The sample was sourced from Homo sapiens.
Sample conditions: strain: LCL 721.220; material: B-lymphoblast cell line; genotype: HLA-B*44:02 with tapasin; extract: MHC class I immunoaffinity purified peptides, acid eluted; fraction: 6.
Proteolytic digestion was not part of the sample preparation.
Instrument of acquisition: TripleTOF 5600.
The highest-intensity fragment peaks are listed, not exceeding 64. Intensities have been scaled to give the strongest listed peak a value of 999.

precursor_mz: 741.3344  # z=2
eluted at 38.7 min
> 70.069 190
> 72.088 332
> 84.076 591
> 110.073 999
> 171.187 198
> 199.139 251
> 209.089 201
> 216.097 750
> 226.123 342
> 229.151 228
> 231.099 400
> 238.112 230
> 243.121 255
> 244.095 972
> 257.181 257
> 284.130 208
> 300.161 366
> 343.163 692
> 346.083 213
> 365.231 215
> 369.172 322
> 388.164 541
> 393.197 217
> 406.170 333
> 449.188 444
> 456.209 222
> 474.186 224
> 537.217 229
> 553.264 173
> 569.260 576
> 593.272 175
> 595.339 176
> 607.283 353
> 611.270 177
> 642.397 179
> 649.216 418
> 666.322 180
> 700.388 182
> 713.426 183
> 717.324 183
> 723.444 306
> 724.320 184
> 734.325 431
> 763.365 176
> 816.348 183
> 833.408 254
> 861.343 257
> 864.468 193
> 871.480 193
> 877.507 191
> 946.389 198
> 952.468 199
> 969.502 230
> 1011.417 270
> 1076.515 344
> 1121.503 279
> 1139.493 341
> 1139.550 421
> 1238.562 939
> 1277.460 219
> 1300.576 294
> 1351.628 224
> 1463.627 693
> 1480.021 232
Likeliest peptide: NEVKDDDLFHSY (firm, 99%)
Chemical formula: C65H92N16O24
Calculated mass: 1480.6470 Da
Mass error: +4.9 ppm
Matched intensity: 40%
From protein: F-box only protein 22 (FBXO22, Q8NEZ5)
Residues: 379-390
Protein's organism: Homo sapiens
Measured neutral mass: 1480.654 Da
Residues the ladder does not order: N1-E2, L8-F9
Matched peaks: 110.073 (Imm-H), 216.097 (a2), 244.095 (b2), 343.163 (b3), 388.164 (y3-H2O), 406.170 (y3), 456.209 (b8-H2O^2), 474.186 (int KDDD), 569.260 (b5-NH3), 607.283 (b10^2), 611.270 (y10-NH3^2), 666.322 (y5), 816.348 (b7), 1011.417 (y8), 1121.503 (y9-H2O), 1139.493 (y9), 1238.562 (y10), 1300.576 (b11)